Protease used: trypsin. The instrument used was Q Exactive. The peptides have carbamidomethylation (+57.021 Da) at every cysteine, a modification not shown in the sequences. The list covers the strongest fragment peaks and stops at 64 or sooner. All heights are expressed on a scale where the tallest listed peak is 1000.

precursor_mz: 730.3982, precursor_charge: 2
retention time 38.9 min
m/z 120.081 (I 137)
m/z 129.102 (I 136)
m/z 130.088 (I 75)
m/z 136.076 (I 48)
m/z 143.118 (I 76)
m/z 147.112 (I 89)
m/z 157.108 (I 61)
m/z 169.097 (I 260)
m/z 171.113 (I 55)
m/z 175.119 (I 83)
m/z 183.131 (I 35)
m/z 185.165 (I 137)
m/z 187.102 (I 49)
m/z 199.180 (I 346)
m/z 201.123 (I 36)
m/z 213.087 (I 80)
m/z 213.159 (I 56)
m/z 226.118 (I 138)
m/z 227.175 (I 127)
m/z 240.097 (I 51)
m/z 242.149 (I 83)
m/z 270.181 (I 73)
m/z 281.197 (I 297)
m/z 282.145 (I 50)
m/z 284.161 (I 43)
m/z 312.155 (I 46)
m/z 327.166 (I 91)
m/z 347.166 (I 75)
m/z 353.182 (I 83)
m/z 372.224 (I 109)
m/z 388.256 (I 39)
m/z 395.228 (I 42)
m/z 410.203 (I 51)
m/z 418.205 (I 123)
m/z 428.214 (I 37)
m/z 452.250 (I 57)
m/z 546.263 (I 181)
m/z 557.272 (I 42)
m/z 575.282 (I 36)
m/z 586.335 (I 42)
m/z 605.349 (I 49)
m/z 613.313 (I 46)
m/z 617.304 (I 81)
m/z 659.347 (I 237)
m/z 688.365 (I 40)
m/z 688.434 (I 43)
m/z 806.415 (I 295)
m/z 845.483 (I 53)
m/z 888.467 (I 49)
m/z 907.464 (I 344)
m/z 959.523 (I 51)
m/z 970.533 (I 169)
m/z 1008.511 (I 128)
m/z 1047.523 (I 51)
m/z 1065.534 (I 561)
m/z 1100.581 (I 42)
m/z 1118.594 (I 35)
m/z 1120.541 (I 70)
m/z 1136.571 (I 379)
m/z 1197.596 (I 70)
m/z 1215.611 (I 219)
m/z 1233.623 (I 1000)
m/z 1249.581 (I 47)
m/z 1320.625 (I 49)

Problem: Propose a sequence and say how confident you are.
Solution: IIPAGTTFLQAGRD
Probability: 99%

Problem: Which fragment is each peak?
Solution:
  347.166 y3
  418.205 y4
  546.263 y5
  659.347 y6
  806.415 y7
  907.464 y8
  1008.511 y9
  1065.534 y10
  1136.571 y11
  1233.623 y12
  227.175 b2
  1047.523 y10-H2O
  1215.611 y12-H2O
  199.180 a2
  169.097 int PA
  226.118 int PAG
  242.149 int LQ
  327.166 int PAGT
  428.214 int PAGTT
  575.282 int PAGTTF
  120.081 Imm-F

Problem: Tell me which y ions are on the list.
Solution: y3, y4, y5, y6, y7, y8, y9, y10, y11 and y12.

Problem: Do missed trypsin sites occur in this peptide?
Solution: Yes, 1; the enzyme did not cut after R13.

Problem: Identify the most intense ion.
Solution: mz=1233.623; ion=y12; description=the last 12 residues (PAGTTFLQAGRD), charge 1+